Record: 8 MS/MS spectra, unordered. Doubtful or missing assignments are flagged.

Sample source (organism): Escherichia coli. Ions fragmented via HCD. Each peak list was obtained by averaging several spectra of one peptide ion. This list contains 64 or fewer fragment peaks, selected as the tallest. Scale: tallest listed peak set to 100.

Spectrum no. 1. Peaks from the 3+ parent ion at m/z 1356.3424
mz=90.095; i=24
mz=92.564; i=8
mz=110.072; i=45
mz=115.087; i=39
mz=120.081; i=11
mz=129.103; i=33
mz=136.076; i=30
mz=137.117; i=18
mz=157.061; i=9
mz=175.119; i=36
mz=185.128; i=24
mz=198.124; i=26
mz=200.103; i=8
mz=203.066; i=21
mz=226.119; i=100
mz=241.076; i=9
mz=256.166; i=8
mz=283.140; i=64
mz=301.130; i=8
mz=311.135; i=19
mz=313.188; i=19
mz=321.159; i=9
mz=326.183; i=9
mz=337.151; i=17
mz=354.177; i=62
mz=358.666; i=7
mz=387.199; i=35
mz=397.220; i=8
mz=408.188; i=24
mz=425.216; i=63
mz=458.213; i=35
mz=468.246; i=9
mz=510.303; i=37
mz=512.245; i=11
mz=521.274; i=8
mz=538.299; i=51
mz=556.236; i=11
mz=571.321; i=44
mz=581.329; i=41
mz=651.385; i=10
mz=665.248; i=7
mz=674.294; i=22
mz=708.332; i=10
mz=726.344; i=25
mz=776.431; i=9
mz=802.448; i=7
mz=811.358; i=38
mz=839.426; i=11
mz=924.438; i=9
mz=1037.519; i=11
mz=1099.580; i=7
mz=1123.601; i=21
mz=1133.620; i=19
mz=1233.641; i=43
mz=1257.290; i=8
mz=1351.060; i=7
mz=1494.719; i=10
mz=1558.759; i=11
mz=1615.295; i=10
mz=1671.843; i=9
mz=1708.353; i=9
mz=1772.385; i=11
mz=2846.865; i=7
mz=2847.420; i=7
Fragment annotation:
321.159: y3 +CAK
674.294: y6 +TDH
811.358: y7 +H
924.438: y8 +L
1037.519: y9 +I
1233.641: y11 +PV
203.066: b2 +SD
726.344: b8
839.426: b9 +I
129.103: y1-H2O
1671.843: y15-H2O
708.332: b8-H2O
200.103: int(GAA)
256.166: int(AAI)
283.140: int(PQG)
313.188: int(GAAI)
354.177: int(PQGA)
425.216: int(PQGAA)
538.299: int(PQGAAI)
110.072: imm. H
136.076: imm. Y
Best hit: SDVPQGAAILGAISGAHHVHQMAEHYGVPVILHTDHCAK
Chance of being right: 90%
Matched intensity: 43%

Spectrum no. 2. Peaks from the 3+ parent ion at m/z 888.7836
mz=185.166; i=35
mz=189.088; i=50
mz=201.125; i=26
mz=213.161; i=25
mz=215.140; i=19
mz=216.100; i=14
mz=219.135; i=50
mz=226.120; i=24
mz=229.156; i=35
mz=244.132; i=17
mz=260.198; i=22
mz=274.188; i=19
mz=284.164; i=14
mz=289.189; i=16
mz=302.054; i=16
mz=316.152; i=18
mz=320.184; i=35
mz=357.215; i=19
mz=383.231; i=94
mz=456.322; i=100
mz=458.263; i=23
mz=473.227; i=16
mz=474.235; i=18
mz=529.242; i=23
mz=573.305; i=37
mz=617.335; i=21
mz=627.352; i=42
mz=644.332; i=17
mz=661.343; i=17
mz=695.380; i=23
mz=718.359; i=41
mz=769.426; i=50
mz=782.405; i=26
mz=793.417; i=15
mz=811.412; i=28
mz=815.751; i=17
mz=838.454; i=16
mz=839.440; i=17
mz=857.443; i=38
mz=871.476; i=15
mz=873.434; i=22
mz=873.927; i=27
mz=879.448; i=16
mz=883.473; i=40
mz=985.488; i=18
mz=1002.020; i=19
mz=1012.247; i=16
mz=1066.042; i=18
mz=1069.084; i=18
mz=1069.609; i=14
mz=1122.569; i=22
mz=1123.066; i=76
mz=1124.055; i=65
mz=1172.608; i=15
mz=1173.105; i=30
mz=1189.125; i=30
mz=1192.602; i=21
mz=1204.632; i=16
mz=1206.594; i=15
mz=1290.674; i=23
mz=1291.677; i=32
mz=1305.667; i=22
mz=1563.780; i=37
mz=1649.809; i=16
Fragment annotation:
219.135: y2 +SL
320.184: y3 +T
201.125: b2 +SL
316.152: b3 +D
857.443: b8
1192.602: b11 +SFT
1305.667: b12 +I
1649.809: b16
1002.020: b20 2+
1066.042: b22 2+ +AG
1173.105: b24 2+ +N[Deamidated]V
644.332: y7-H2O
839.440: b8-H2O
216.100: int(SGA)
226.120: int(GPA)
Best hit: SLDEGQKVSFTIESGAKGPAAGN[Deamidated]VTSL
Chance of being right: 90%
Matched intensity: 21%

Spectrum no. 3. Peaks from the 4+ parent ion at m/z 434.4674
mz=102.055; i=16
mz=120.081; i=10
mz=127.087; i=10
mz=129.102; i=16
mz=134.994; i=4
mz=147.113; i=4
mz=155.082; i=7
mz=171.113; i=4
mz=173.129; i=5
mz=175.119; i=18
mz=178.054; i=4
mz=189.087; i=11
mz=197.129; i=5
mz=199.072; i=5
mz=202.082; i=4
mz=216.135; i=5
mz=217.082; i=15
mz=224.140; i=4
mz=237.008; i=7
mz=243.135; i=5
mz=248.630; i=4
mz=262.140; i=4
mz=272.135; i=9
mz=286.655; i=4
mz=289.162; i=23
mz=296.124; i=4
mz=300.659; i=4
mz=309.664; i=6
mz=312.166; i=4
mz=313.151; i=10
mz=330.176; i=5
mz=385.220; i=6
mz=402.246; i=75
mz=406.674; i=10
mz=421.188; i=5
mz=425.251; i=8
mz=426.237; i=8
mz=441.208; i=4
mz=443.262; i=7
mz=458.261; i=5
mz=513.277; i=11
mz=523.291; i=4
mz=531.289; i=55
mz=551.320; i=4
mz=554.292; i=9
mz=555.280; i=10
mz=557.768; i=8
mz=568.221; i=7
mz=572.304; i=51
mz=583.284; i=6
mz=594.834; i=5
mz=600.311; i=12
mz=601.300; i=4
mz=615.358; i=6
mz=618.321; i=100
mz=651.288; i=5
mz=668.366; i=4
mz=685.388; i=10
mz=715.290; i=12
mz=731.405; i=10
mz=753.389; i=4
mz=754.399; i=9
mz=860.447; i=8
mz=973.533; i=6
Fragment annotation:
147.113: y1 +K
262.140: y2 +D
309.664: b5 2+
557.768: b9 2+
129.102: y1-H2O
458.261: y4-CH4SO
601.300: b5-NH3
300.659: b5-H2O 2+
102.055: imm. E
120.081: imm. F
Best hit: RTVNFHTEEVM[Oxidation]LDK
Chance of being right: 90%
Matched intensity: 11%

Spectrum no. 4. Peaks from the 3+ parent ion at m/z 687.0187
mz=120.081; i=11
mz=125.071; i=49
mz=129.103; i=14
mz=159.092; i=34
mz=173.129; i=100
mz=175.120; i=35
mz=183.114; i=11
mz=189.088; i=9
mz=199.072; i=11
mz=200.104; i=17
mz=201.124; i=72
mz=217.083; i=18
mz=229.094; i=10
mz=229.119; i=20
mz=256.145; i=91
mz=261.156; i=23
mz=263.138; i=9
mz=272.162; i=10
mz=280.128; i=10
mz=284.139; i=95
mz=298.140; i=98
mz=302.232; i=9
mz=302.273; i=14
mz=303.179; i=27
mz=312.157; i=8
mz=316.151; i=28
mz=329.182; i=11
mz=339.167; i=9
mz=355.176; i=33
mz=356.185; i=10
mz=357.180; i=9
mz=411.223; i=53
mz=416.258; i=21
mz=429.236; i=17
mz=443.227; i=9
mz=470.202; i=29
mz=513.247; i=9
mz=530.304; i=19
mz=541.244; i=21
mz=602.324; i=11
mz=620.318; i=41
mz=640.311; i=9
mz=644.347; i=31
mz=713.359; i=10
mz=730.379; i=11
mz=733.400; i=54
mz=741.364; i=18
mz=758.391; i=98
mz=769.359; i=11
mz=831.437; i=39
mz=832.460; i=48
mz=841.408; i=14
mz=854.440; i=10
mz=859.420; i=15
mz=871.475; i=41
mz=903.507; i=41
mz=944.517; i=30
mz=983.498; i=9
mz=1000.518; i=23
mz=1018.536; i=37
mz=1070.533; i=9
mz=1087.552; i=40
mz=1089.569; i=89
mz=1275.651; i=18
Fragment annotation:
175.120: y1 +R
303.179: y2 +Q
416.258: y3 +L
530.304: y4 +N
644.347: y5 +N
758.391: y6 +N
871.475: y7 +I
1000.518: y8 +E
1087.552: y9 +S
620.318: y17 3+
201.124: b2 +SL
272.162: b3 +A
602.324: b6 +QTT
859.420: b9 +EGA
741.364: y6-NH3
854.440: y7-NH3
983.498: y8-NH3
1070.533: y9-NH3
183.114: b2-H2O
713.359: b7-H2O
841.408: b9-H2O
173.129: a2
329.182: int(GALS)
339.167: int(EIN-H2O)
357.180: int(EIN)
Best hit: SLAQTTEGALSEINNNLQR
Chance of being right: 99%
Matched intensity: 38%

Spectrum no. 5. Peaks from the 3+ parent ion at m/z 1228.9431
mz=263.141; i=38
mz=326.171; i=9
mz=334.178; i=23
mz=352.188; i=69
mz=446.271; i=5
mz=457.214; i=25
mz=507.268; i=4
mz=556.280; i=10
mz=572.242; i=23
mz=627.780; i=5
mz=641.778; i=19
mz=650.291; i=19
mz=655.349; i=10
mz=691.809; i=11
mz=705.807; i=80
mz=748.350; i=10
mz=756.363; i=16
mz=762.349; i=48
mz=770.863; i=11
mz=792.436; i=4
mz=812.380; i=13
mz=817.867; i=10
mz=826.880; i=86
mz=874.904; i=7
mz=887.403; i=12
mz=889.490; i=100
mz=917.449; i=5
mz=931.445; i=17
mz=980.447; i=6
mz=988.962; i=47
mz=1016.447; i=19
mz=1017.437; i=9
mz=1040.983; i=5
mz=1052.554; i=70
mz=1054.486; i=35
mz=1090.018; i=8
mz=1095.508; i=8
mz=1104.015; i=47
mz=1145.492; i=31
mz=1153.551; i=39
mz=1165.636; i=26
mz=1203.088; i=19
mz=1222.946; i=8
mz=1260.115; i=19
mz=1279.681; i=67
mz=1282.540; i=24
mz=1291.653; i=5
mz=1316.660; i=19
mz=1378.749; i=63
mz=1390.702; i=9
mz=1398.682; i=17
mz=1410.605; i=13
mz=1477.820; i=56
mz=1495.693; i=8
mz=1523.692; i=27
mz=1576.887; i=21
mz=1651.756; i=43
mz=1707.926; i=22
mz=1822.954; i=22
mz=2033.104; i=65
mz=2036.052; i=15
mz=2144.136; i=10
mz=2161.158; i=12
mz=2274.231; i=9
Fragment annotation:
446.271: y4
792.436: y7 +FAQ
889.490: y8 +P
1052.554: y9 +Y
1165.636: y10 +L
457.214: b4
572.242: b5 +D
756.363: b7 +AI
887.403: b8 +M
1016.447: b9 +E
1145.492: b10 +E
1282.540: b11 +H
641.778: b11 2+
1410.605: b12 +Q
705.807: b12 2+
1523.692: b13 +I
762.349: b13 2+
1651.756: b14 +Q
874.904: b15 2+ +P
931.445: b16 2+ +I
988.962: b17 2+ +D
1054.486: b18 2+ +M
1104.015: b19 2+ +V
1153.551: b20 2+ +V
1203.088: b21 2+ +V
1398.682: b24 2+ +N[Deamidated]LY
2144.136: y19-H2O
1390.702: y24-H2O 2+
817.867: b14-NH3 2+
980.447: b17-NH3 2+
1095.508: b19-NH3 2+
1495.693: a13
1222.946: prec-H2O 3+
326.171: int(PID)
507.268: int(HQIQ)
556.280: int(PIDMV)
655.349: int(PIDMVV)
1017.437: b9 iso1
Best hit: RGQDDAIMEEHQIQPIDMVVVN[Deamidated]LYPFAQTVAR
Chance of being right: 99%
Matched intensity: 57%

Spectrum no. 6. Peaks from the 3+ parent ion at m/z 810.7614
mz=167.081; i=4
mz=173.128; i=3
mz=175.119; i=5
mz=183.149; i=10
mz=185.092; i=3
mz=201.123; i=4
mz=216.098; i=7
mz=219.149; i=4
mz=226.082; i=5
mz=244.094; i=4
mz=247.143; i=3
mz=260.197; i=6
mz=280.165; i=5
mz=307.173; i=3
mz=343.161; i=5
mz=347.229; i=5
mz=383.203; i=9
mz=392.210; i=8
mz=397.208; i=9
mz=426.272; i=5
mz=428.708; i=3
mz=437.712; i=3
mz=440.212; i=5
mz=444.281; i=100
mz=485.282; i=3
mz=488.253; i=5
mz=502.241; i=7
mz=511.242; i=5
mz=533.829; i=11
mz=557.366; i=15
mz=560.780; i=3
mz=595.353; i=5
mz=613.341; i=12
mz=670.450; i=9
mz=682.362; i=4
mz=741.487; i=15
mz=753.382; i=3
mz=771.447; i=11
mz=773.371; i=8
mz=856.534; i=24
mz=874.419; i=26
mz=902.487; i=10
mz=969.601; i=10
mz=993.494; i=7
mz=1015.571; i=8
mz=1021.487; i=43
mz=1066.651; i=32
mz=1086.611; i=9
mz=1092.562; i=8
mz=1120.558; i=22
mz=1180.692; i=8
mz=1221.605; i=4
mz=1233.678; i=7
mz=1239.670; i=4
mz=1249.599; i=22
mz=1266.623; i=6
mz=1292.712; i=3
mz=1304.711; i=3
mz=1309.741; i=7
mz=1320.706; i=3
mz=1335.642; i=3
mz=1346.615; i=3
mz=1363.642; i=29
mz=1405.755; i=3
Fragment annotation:
260.197: y2 +LK
347.229: y3 +S
444.281: y4 +P
557.366: y5 +I
670.450: y6 +L
741.487: y7 +A
969.601: y9 +LD
1066.651: y10 +P
533.829: y10 2+
485.282: b4
613.341: b5 +Q
307.173: b5 2+
773.371: b6 +C[Carbamidomethyl]
874.419: b7 +T
437.712: b7 2+
1021.487: b8 +F
511.242: b8 2+
1120.558: b9 +V
560.780: b9 2+
1249.599: b10 +E
426.272: y4-H2O
1292.712: y12-H2O
428.708: b7-H2O 2+
502.241: b8-H2O 2+
1346.615: b11-H2O
993.494: a8
1092.562: a9
1221.605: a10
167.081: int(PS-H2O)
173.128: int(SL-CO)
185.092: int(PS)
201.123: int(SL)
216.098: int(NT)
219.149: int(FV-CO)
247.143: int(FV)
397.208: int(PLDA)
Best hit: RINTQC[Carbamidomethyl]TFVEN[Deamidated]PLDALIPSLK
Chance of being right: 99%
Matched intensity: 67%

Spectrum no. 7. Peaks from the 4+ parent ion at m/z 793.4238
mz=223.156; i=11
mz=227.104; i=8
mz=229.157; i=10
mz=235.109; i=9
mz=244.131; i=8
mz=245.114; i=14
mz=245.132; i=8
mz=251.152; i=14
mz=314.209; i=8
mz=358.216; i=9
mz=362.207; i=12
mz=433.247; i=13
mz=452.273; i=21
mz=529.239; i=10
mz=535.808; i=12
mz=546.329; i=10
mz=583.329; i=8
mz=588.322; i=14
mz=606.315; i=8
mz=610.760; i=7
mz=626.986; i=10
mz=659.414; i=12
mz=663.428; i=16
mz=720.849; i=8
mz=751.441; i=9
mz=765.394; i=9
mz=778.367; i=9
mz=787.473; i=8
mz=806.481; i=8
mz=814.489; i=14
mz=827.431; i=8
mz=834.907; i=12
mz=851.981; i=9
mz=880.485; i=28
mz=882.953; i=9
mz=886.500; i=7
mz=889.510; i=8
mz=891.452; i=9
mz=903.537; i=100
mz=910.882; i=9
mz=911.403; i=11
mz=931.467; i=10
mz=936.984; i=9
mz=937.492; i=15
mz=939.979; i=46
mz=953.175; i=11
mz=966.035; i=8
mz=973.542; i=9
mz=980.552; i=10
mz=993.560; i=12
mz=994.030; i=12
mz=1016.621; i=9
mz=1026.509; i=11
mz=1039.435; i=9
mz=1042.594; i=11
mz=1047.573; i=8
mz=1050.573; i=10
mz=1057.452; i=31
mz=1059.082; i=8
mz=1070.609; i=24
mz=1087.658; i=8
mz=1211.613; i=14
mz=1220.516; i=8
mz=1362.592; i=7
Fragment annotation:
765.394: y6
1026.509: y8 +FN
1211.613: y10 +GK
606.315: y10 2+
720.849: y12 2+ +NN[Deamidated]
778.367: y13 2+ +D
834.907: y14 2+ +L
891.452: y15 2+ +L
939.979: y16 2+ +P
626.986: y16 3+
953.175: y26 3+
314.209: b3 +SII
931.467: y16-NH3 2+
Best hit: SIIPPGTTLLAEVPLLDNN[Deamidated]GKFNGQYELR
Chance of being right: 80%
Alternatives: SIIPPGTTLLAEVPLLDN[Deamidated]NGKFNGQYELR 10%
The doubt is over which residue is modified.

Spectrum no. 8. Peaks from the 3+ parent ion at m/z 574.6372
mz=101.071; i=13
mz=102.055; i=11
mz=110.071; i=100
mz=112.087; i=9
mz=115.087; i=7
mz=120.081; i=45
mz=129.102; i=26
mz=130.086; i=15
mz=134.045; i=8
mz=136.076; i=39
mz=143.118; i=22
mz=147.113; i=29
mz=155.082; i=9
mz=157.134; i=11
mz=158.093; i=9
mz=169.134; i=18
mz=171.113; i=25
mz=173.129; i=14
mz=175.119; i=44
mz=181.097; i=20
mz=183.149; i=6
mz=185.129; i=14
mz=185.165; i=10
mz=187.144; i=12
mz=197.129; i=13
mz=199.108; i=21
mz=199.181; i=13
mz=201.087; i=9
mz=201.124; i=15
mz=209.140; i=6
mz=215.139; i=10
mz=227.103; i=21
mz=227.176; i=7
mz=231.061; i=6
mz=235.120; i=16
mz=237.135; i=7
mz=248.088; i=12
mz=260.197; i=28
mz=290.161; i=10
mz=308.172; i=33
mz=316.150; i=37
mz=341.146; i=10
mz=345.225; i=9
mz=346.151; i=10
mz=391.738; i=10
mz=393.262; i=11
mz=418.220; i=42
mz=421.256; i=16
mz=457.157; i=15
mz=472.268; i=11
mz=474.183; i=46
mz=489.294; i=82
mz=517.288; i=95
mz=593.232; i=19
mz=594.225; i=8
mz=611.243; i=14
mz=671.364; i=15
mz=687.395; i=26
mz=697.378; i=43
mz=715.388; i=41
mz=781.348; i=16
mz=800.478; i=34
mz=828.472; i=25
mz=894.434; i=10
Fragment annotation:
134.045: y1 +D
248.088: y2 +N
474.183: y4 +PE
611.243: y5 +H
781.348: y7 +AV
894.434: y8 +I
418.220: b4
517.288: b5 +V
715.388: b7 +PT
828.472: b8 +L
231.061: y2-NH3
457.157: y4-NH3
593.232: y5-H2O
697.378: b7-H2O
489.294: a5
687.395: a7
800.478: a8
143.118: int(AV-CO)
157.134: int(IA-CO)
169.134: int(VP-CO)
171.113: int(AV)
181.097: int(PT-H2O)
185.129: int(IA)
187.144: int(TL-CO)
197.129: int(VP)
199.108: int(PT)
199.181: int(LI-CO)
209.140: int(VH-CO)
215.139: int(TL)
227.103: int(PE)
227.176: int(LI)
235.120: int(HP)
237.135: int(VH)
308.172: int(AVH)
341.146: int(PEN)
421.256: int(IAVH)
102.055: imm. E
110.071: imm. H
112.087: imm. R-NH3
120.081: imm. F
594.225: y5-H2O iso1
Best hit: RGFGVPTLIAVHPEND
Chance of being right: 99%
Matched intensity: 72%